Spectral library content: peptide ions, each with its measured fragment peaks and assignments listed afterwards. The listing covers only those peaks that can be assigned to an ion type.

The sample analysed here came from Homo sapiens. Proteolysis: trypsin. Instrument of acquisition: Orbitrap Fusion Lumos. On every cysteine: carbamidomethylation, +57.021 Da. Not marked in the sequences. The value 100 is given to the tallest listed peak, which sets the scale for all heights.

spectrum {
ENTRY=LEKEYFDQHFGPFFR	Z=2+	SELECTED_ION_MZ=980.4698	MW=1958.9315
175.118 | 36 y1; 215.139 | 19 a2; 240.134 | 48 int. EK-H2O; 243.133 | 18 b2; 258.144 | 18 int. EK; 322.189 | 15 y2; 482.259 | 20 b4-H2O; 500.271 | 51 b4; 566.310 | 24 y4; 623.329 | 93 y5;
663.333 | 18 b5; 770.397 | 76 y6; 859.410 | 38 y13(2+); 859.912 | 54 y13(2+) 13C; 907.453 | 63 y7; 1018.482 | 33 y8-NH3; 1035.512 | 100 y8; 1150.543 | 79 y9; 1297.609 | 97 y10; 1460.675 | 97 y11;
1589.706 | 51 y12; 1590.713 | 67 y12 13C
}
Match confidence: 99%

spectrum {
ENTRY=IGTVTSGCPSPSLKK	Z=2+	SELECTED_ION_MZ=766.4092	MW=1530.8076
129.102 | 22 y1-H2O; 130.086 | 5 y1-NH3; 147.112 | 5 y1; 171.112 | 12 b2; 173.128 | 13 int. TV-CO; 183.113 | 5 int. TV-H2O; 201.122 | 6 int. TV; 254.149 | 26 b3-H2O; 257.198 | 5 y2-H2O; 272.160 | 26 b3;
275.209 | 8 y2; 353.218 | 11 b4-H2O; 426.270 | 11 int. PSLK; 454.268 | 5 b5-H2O; 572.376 | 27 y5; 581.301 | 9 y11(2+); 610.359 | 9 int. PSPSLK; 681.353 | 8 y13(2+); 709.867 | 7 y14(2+); 738.449 | 7 y7-H2O;
756.461 | 55 y7; 757.889 | 5 p-NH3(2+); 758.341 | 6 b8-H2O; 916.487 | 9 y8; 973.513 | 43 y9; 1060.544 | 65 y10; 1144.572 | 6 y11-NH3; 1161.590 | 100 y11; 1260.661 | 11 y12; 1418.729 | 9 y14
}
Match confidence: 99%

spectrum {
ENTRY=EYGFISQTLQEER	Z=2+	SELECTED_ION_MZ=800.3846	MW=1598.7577
136.076 | 5 imm. Y; 175.119 | 20 y1; 265.119 | 21 a2; 275.103 | 18 b2-H2O; 293.113 | 5 b2; 304.163 | 6 y2; 332.125 | 6 b3-H2O; 350.136 | 11 b3; 368.159 | 10 int. YGF; 433.205 | 6 y3;
469.210 | 7 a4; 479.192 | 9 b4-H2O; 497.205 | 5 b4; 561.261 | 10 y4; 674.345 | 9 y5; 775.395 | 20 y6; 885.446 | 4 y7-H2O; 903.454 | 18 y7; 972.473 | 6 y8-H2O; 973.453 | 5 y8-NH3;
990.484 | 100 y8; 1103.568 | 48 y9; 1250.636 | 9 y10; 1307.651 | 21 y11
}
Match confidence: 99%